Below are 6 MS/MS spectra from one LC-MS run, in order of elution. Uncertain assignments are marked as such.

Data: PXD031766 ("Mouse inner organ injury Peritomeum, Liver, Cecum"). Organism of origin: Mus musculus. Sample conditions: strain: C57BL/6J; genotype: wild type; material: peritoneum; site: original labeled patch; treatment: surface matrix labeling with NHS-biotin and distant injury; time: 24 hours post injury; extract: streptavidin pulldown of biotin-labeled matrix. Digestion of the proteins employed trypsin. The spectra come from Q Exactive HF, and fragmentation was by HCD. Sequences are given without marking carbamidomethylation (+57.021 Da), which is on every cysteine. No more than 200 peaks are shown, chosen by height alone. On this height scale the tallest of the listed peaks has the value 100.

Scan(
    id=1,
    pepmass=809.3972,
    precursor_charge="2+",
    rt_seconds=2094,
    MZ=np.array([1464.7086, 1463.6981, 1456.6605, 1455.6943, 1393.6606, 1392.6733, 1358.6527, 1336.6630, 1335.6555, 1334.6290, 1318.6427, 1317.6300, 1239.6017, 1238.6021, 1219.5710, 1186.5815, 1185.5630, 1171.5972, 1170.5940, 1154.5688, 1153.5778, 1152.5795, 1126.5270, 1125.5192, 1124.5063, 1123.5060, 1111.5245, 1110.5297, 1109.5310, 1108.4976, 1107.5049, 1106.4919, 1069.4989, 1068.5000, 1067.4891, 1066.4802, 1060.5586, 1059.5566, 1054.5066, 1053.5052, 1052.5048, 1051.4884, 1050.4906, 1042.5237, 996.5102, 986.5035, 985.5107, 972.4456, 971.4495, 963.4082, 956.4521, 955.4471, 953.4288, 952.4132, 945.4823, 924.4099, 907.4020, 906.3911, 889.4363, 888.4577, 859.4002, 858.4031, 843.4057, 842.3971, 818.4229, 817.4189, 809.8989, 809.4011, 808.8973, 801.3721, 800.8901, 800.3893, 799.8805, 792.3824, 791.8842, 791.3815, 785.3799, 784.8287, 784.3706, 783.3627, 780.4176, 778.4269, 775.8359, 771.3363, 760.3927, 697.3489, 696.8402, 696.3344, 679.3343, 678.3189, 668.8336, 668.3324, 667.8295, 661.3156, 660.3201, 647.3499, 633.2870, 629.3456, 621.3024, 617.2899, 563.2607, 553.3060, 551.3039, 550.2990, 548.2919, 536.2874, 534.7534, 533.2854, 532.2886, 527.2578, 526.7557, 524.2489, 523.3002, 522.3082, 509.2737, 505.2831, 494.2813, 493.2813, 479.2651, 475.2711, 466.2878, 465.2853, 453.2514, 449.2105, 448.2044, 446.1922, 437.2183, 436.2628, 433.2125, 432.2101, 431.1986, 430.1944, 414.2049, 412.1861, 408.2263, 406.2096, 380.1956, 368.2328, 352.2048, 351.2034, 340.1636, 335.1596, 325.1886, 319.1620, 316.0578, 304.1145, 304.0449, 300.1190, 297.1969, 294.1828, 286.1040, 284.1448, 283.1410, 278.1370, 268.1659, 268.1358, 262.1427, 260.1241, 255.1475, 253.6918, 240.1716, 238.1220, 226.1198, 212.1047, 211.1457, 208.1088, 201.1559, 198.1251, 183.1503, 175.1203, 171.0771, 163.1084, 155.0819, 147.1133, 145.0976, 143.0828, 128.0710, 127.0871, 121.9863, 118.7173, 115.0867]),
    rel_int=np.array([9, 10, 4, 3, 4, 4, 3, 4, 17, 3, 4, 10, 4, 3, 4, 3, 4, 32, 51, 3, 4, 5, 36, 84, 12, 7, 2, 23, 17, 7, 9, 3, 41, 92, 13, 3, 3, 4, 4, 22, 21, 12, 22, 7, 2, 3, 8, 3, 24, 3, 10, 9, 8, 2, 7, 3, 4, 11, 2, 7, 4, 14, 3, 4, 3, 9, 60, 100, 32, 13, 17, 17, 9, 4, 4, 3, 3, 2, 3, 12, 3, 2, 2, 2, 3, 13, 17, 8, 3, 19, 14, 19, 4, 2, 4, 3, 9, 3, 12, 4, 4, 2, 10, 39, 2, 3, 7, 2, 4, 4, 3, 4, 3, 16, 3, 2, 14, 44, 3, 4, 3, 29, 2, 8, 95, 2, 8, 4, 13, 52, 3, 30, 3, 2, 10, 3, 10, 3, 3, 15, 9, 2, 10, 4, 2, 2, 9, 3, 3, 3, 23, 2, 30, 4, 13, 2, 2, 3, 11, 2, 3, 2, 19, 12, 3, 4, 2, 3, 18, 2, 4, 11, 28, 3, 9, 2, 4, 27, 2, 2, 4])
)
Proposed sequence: GPAGPIGPP(+15.99)GP(+15.99)AGQP(+15.99)GDK, 75%
Peak labels: parent²⁺ 809.40, y(11) 1068.50, y(12) 1125.52, parent²⁺ 13C 809.90, y(4) 432.21, b(6) 493.28, y(11) 13C 1069.50, b(7) 550.30, y(12) 13C 1126.53, b(4) 283.14, a(6) 465.29, b(2) 155.08, a(2) 127.09, y(10) 971.45, P(+15.99)GD internal 286.10, y(11)-H2O 1050.49, y(14)²⁺ 668.33, b(3) 226.12, PI-CO internal 183.15, parent-H2O²⁺ 13C 800.89, y(14) 1335.66, y(15)²⁺ 696.84, parent-H2O²⁺ 800.39, a(7) 522.31, y(14)²⁺ 13C 668.83, y(9) 858.40, b(6) 13C 494.28, y(4) 13C 433.21, y(8) 801.37, GPI internal 268.17, y(11)-H2O 13C 1051.49, y(8)-H2O 783.36, a(4) 255.15, b(5) 380.20, y(16) 1463.70, GPIG internal 325.19, b(7) 13C 551.30, y(14)-H2O 1317.63, y(12)-H2O 1107.50, b(10) 817.42, y(16) 13C 1464.71, y(10)-H2O 953.43, y(11)²⁺ 534.75, y(14) 13C 1336.66, y(12)²⁺ 563.26, b(7)-H2O 532.29, y(15) 1392.67, P(+15.99)G internal 171.08, y(9) 13C 859.40, y(6) 617.29, y(14)-H2O 13C 1318.64, b(6)-H2O 475.27, b(3)-H2O 208.11, y(3) 319.16, y(13) 13C 1239.60, y(13) 1238.60, a(3) 198.13, b(10) 13C 818.42, b(8) 647.35, y(4)-H2O 414.20, y(8)-H2O 13C 784.37, a(6) 13C 466.29, b(14) 1186.58, PI internal 211.15, b(8)-H2O 629.35, y(1) 147.11, b(9) 760.39, y(10) 13C 972.45, P(+15.99)GP(+15.99)AG internal 412.19, y(2) 262.14, b(4) 13C 284.14, P(+15.99)G-CO internal 143.08

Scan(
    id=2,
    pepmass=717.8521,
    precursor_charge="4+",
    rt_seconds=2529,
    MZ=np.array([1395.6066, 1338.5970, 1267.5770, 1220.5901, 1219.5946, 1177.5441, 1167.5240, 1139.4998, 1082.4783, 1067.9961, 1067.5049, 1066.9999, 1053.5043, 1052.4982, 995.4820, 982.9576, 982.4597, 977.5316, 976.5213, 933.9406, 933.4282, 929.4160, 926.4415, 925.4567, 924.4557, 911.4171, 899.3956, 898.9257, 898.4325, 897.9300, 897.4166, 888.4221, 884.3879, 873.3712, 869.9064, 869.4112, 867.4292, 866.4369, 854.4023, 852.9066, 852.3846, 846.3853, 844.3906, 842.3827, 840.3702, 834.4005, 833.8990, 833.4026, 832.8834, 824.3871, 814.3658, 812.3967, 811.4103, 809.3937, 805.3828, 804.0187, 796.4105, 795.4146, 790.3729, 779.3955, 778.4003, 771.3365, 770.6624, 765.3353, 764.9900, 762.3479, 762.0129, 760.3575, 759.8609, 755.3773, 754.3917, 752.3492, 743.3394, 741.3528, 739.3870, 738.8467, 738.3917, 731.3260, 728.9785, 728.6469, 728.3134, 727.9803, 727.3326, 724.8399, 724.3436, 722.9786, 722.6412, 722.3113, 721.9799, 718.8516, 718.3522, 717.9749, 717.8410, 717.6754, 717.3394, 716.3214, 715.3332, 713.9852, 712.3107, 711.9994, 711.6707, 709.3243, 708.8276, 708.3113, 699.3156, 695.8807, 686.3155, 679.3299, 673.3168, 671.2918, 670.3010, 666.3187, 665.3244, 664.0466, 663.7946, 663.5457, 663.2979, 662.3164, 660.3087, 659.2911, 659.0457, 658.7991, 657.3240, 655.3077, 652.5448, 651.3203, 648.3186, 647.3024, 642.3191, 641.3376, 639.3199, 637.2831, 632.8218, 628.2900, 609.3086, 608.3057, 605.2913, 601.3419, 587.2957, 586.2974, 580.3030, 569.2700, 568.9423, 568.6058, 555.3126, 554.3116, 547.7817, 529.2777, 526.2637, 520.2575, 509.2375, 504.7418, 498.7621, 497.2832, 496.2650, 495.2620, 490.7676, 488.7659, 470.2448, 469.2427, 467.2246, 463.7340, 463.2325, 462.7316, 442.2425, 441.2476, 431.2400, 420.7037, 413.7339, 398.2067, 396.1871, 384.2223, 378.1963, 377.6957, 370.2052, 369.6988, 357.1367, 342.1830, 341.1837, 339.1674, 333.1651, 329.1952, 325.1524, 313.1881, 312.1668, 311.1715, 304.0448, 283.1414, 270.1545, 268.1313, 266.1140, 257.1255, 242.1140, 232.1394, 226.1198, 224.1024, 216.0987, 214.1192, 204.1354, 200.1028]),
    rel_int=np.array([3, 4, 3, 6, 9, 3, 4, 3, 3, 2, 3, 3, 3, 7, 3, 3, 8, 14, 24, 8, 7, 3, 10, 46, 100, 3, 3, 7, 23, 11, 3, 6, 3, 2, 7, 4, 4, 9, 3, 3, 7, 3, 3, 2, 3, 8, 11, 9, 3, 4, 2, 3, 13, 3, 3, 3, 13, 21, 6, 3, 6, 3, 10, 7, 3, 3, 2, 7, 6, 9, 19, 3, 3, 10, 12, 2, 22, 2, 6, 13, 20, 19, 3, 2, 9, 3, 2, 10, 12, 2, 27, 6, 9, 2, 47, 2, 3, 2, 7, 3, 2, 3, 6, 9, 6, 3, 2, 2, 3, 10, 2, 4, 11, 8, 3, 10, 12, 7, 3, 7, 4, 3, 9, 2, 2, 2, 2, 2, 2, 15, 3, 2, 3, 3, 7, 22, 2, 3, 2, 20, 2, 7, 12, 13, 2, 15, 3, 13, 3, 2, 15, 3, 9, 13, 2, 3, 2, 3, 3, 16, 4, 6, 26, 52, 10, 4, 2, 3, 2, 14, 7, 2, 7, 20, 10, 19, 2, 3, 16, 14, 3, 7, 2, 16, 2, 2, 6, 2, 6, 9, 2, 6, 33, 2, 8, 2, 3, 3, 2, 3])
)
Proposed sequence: GLP(+15.99)GPP(+15.99)GAVGPAGKDGEAGAQGAP(+15.99)GPAGPAGER, 35%
Peak labels: y(10) 924.46, y(10)²⁺ 462.73, y(10) 13C 925.46, P(+15.99)GA internal 242.11, y(10)²⁺ 13C 463.23, b(7) 608.31, y(6) 586.30, y(8)²⁺ 377.70, y(8) 754.39, PAGKD internal 469.24, b(4) 341.18, a(4) 313.19, P(+15.99)GPP(+15.99)GA internal 509.24, P(+15.99)GAVG internal 398.21, PP(+15.99)GA internal 339.17, y(9) 811.41, y(5) 529.28, y(7) 657.32, P(+15.99)GP internal 268.13, GPA internal 226.12, y(12) 1052.50, y(8)²⁺ 13C 378.20, y(21)²⁺ 933.43, P(+15.99)GPAG internal 396.19, b(7) 13C 609.31, y(10)²⁺ 13C2 463.73, b(9) 778.40, GAQ internal 257.13, y(12) 13C 1053.50, PAGKDG internal 526.26, y(11) 995.48, y(7)-H2O 639.32, AGA internal 200.10, PAGKD internal 13C 470.24, b(19)²⁺ 809.39, b(8) 679.33, y(6) 13C 587.30, GPP(+15.99)G internal 325.15, GPAG internal 283.14

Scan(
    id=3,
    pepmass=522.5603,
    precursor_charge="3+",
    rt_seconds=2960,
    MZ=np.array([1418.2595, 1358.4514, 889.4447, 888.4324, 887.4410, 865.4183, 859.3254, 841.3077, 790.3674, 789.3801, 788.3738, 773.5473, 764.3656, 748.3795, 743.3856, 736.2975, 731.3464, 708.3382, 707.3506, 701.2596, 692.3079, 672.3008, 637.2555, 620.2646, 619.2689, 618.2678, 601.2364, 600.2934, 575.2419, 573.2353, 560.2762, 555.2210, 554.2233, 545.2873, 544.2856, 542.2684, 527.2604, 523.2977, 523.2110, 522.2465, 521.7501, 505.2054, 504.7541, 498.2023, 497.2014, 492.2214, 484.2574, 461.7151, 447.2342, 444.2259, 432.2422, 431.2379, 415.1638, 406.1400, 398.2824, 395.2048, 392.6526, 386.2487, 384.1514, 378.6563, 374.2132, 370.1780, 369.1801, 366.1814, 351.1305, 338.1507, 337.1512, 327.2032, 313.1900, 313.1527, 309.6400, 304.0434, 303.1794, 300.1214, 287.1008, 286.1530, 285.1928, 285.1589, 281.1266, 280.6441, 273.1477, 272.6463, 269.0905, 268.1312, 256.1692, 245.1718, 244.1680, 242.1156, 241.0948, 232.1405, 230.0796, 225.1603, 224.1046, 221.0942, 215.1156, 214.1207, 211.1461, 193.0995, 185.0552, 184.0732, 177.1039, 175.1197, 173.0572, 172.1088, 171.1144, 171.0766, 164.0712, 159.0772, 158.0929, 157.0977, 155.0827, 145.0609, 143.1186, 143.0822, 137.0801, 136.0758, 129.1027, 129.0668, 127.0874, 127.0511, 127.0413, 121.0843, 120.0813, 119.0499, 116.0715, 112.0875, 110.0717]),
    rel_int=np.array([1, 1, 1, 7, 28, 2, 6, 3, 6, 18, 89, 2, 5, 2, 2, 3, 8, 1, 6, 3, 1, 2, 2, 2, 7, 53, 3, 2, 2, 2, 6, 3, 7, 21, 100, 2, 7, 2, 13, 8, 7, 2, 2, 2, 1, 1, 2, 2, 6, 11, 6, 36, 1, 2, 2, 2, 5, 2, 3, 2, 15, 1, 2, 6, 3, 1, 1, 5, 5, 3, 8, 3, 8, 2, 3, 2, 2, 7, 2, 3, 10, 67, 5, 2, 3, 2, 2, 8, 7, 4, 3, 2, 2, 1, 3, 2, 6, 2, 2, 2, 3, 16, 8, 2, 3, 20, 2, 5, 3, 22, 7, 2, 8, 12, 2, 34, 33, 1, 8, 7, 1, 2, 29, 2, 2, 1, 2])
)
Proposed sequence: no peptide assigned

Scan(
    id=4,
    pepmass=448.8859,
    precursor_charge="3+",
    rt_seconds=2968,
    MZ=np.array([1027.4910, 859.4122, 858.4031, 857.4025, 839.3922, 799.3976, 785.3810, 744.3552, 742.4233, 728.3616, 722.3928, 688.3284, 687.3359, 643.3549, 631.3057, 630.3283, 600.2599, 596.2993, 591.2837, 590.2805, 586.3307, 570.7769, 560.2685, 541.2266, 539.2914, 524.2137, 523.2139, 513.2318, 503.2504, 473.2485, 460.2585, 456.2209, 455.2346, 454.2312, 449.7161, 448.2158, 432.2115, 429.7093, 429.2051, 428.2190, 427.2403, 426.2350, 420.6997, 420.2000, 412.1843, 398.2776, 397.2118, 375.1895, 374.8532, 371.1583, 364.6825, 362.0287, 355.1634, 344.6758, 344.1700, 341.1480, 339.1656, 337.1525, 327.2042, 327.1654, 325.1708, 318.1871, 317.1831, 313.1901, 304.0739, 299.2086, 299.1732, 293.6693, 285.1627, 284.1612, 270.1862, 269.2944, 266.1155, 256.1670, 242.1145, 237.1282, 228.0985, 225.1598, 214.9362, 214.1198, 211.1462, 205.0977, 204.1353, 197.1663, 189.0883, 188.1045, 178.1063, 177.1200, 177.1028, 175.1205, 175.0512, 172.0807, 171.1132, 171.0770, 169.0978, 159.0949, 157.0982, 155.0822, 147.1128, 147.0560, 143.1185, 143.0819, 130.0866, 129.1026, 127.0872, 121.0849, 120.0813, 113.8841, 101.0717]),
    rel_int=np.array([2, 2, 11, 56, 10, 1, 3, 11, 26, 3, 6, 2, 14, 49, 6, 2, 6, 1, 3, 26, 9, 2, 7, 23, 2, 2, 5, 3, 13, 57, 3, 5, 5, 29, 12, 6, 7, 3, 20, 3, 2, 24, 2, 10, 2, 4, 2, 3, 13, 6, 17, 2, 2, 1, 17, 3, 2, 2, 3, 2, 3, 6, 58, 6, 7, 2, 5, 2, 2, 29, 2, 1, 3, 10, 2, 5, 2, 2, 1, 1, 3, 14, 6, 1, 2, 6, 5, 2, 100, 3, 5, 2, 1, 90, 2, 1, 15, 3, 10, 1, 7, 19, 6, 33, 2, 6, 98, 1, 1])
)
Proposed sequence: GFP(+15.99)GLP(+15.99)GPSGEP(+15.99)GK, 70%
Peak labels: a(2) 177.10, immonium F 120.08, P(+15.99)G internal 171.08, y(3) 317.18, y(9) 857.40, y(1)-H2O 129.10, P(+15.99)GLP(+15.99)G internal 454.23, P(+15.99)GL internal 284.16, y(6) 590.28, P(+15.99)GPSGE internal 541.23, y(9)²⁺ 429.21, P(+15.99)G-CO internal 143.08, y(7)²⁺ 344.17, b(2) 205.10, y(7) 687.34, y(5) 503.25, y(9) 13C 858.40, y(8) 744.36, y(9)-H2O 839.39, y(9)-H2O²⁺ 420.20, y(1) 147.11, GL-CO internal 143.12, y(3) 13C 318.19, y(1)-NH3 130.09, PSGE internal 371.16, y(2) 204.14, immonium F 13C 121.08, a(2) 13C 178.11, P(+15.99)GLP(+15.99)G internal 13C 455.23, y(3)-H2O 299.17, y(9)²⁺ 13C 429.71, GP internal 155.08, y(4)-H2O 428.22, y(6) 13C 591.28, y(9) 13C2 859.41, P(+15.99)GLP(+15.99) internal 397.21, P(+15.99)GPS internal 355.16, GPS internal 242.11, P(+15.99)G internal 13C 172.08, P(+15.99)GL internal 13C 285.16, GP-CO internal 127.09, y(9)-H2O²⁺ 13C 420.70, y(12)²⁺ 570.78, P(+15.99)GPSG internal 412.18, GL internal 171.11, y(3)²⁺ 159.09

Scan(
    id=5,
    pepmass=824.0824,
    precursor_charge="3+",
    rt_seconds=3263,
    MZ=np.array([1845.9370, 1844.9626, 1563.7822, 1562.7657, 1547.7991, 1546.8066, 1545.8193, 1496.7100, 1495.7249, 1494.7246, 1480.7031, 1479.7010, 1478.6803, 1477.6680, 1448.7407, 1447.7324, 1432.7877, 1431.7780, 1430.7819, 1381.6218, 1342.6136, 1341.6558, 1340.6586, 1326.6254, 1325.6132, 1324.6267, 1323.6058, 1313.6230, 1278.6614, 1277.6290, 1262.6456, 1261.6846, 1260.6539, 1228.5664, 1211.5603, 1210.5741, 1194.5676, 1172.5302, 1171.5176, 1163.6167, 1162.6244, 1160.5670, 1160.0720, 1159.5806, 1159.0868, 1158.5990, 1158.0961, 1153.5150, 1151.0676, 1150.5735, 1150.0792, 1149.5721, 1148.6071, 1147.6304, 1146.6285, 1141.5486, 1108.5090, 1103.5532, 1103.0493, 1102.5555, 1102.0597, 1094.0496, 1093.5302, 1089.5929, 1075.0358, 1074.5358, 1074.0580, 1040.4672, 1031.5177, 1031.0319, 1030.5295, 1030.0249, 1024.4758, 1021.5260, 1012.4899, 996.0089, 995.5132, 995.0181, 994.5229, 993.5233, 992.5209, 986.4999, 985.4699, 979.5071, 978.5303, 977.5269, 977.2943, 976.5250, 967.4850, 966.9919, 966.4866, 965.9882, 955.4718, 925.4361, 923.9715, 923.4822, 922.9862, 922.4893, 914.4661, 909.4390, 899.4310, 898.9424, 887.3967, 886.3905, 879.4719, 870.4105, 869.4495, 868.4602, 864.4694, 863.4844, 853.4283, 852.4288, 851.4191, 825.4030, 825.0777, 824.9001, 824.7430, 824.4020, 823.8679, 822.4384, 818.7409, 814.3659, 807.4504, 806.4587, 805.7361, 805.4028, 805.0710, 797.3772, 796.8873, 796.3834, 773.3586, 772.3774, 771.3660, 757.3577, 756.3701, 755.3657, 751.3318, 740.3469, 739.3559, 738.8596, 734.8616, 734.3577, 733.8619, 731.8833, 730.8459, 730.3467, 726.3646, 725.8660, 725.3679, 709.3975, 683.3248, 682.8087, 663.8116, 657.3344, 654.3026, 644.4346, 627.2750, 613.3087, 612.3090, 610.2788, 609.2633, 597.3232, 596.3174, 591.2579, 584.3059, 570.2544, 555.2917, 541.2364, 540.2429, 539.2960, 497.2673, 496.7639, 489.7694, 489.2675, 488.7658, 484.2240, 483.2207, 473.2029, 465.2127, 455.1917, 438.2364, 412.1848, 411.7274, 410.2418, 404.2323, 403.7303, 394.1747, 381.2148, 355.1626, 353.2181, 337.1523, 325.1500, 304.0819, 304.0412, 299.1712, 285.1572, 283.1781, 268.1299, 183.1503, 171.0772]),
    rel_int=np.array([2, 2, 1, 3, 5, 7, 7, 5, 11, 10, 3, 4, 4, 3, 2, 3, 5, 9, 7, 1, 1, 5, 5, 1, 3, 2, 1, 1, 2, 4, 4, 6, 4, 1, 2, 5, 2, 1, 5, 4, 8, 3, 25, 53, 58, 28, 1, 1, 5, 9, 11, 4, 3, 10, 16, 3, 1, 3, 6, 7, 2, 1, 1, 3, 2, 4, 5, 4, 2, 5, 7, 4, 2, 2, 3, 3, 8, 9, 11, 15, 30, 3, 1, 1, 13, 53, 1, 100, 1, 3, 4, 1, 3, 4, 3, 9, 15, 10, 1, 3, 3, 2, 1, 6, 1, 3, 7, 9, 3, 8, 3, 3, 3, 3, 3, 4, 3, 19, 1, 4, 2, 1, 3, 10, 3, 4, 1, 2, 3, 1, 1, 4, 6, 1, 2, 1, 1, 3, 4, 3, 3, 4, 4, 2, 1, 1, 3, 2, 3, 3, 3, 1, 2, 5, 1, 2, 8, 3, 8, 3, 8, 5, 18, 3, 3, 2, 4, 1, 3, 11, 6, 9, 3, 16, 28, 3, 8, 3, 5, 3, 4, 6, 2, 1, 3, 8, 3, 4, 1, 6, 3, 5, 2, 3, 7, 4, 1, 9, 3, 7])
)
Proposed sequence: GPP(+15.99)GSAGSP(+15.99)GKDGLNGLP(+15.99)GPIGPP(+15.99)GPR, 55%; alternatively GP(+15.99)PGSAGSP(+15.99)GKDGLNGLP(+15.99)GPIGPP(+15.99)GPR, 10%
Peak labels (best match): y(10) 976.53, y(10) 13C 977.53, y(10)²⁺ 488.77, y(6) 596.32, y(10)²⁺ 13C 489.27, y(12) 1146.63, y(19)²⁺ 13C 922.99, y(10) 13C2 978.53, y(25)-NH3²⁺ 1150.08, b(17) 13C 1495.72, y(5) 539.30, y(19)²⁺ 922.49, b(17) 1494.72, y(12) 13C 1147.63, y(8) 806.46, y(15) 13C 1431.78, y(19)²⁺ 13C2 923.48, y(25)-NH3²⁺ 13C 1150.57, b(3) 268.13, b(6) 483.22, b(8)-H2O 609.26, y(8)²⁺ 403.73, b(8) 627.28, y(9) 863.48, P(+15.99)GK internal 299.17, y(16) 1545.82, P(+15.99)G internal 171.08, y(15) 1430.78, b(5) 412.18, y(15) 13C2 1432.79, b(14) 1210.57, b(4) 325.15, b(6)-H2O 465.21, y(25)-NH3²⁺ 13C2 1151.07, y(6) 13C 597.32, y(25)-H2O²⁺ 1149.57, LP(+15.99)GP internal 381.21, P(+15.99)GPIG internal 438.24, b(11) 925.44, b(22)²⁺ 966.49, b(17)-NH3²⁺ 739.36, b(12) 1040.47, GLN internal 285.16, b(7) 540.24, y(8)²⁺ 13C 404.23, y(10)²⁺ 13C2 489.77, b(17)-H2O²⁺ 738.86, b(5)-H2O 394.17, P(+15.99)GKDGL internal 584.31, b(22)²⁺ 13C 966.99, b(6) 13C 484.22, y(7) 709.40, P(+15.99)GSAGS internal 473.20, y(22)-NH3²⁺ 1021.53, b(15) 1324.63, y(24)²⁺ 1102.06, b(16)-NH3²⁺ 682.81, b(15)-NH3²⁺ 654.30, b(22)²⁺ 13C2 967.49, PP(+15.99)GS internal 355.16

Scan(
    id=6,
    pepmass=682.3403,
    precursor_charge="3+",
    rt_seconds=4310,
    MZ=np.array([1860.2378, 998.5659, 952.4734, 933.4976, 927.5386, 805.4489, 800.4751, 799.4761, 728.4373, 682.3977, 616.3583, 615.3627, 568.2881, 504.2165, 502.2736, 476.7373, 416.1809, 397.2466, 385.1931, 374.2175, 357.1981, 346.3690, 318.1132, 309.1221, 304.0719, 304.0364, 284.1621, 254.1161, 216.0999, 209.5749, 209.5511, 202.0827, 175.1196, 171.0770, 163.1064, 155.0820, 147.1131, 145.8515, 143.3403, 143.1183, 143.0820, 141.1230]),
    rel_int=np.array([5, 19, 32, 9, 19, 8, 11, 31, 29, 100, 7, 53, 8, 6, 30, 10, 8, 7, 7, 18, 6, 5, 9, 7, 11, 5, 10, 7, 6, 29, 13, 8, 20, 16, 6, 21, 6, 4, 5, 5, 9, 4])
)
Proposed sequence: GP(+15.99)M(+15.99)VSAQESQAQAILQQAR, 75%
Peak labels: y(5) 615.36, y(7) 799.48, y(4) 502.27, y(6) 728.44, y(1) 175.12, y(9) 998.57, y(8) 927.54, y(3) 374.22, b(2) 171.08, y(7) 13C 800.48, b(3) 318.11, a(2) 143.08, SAQE internal 416.18, b(3)-CH4SO 254.12, SQ internal 216.10, b(5) 504.22